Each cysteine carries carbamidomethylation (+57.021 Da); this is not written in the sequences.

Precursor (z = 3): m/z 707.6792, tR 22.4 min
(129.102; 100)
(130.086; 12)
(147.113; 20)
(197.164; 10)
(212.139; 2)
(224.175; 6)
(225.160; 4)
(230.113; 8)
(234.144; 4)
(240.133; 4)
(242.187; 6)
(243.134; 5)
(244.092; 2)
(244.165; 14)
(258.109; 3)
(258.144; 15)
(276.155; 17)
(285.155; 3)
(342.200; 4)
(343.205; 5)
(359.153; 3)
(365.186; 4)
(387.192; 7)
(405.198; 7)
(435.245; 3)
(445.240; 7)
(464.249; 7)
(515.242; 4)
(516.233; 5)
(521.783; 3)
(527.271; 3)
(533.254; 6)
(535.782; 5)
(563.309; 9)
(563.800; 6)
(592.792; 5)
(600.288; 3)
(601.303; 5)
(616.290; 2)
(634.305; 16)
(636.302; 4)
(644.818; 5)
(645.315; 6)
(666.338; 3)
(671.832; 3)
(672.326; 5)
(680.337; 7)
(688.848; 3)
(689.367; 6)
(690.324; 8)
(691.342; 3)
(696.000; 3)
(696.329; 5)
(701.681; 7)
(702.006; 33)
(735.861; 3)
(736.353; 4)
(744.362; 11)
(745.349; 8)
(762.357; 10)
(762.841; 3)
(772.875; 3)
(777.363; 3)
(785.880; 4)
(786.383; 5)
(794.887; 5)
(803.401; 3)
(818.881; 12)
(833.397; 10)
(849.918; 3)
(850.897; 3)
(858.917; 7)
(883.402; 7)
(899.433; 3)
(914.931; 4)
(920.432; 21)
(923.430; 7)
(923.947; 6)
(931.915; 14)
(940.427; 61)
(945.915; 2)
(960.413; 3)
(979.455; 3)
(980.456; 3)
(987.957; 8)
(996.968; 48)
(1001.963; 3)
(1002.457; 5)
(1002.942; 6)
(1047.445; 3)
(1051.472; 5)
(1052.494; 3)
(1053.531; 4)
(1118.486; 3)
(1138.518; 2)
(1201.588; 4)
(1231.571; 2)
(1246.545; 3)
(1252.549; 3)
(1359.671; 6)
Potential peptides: {"KLNELRDNSMSAQTQEEK": "almost certain, 99%"}
Calculated mass: 2120.0168 Da; Precursor mass error: -0.5 ppm; Intensity explained: 76%; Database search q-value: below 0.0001; Protein: EGF-like domain-containing protein (LOC127374539, A0A8C4H5Z3); Residues: 161-178; Neutral mass: 2120.016 Da
Explained peaks: 129.102 (y1-H2O); 940.427 (y16(2+)); 996.968 (y17(2+)); 702.006 (prec-NH3(3+)); 920.432 (y8); 147.113 (y1); 276.155 (y2); 634.305 (y5); 258.144 (y2-H2O); 931.915 (y16-NH3(2+)); 130.086 (y1-NH3); 818.881 (y14(2+)); 744.362 (b13(2+)); 762.357 (y6); 833.397 (y7); 230.113 (internal-QT); 987.957 (b17(2+)); 883.402 (y15(2+)); 923.430 (b16(2+)); 680.337 (b12(2+)); 387.192 (y3-H2O); 405.198 (y3); 701.681 (prec-H2O(3+)); 858.917 (b15(2+)); 242.187 (b2); 533.254 (y4); 224.175 (b2-H2O); 645.315 (b11(2+) isotope); 1359.671 (b12); 601.303 (b10(2+)); 535.782 (b9(2+)); 644.818 (b11(2+)); 592.792 (b10-NH3(2+)); 794.887 (b14(2+)); 786.383 (b14-NH3(2+)); 516.233 (y4-NH3); 1051.472 (y9); 243.134 (internal-EL); 785.880 (b14-H2O(2+)); 1201.588 (b10); 914.931 (b16-NH3(2+)); 1053.531 (b9-NH3); 636.302 (b11-NH3(2+)); 515.242 (y4-H2O); 225.160 (b2-NH3); 258.109 (internal-QE); 849.918 (b15-H2O(2+)); 1252.549 (y11); 671.832 (b12-NH3(2+)); 359.153 (internal-TQE); 527.271 (b9-NH3(2+)); 435.245 (b7(2+)); 979.455 (b17-NH3(2+)); 735.861 (b13-NH3(2+)); 616.290 (y5-H2O); 244.092 (internal-NE); 1138.518 (y10)

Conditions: The sample was taken from Dicentrarchus labrax. Conditions of this sample: material: blood serum. Proteolysis: trypsin. Which instrument? Orbitrap Exploris 480.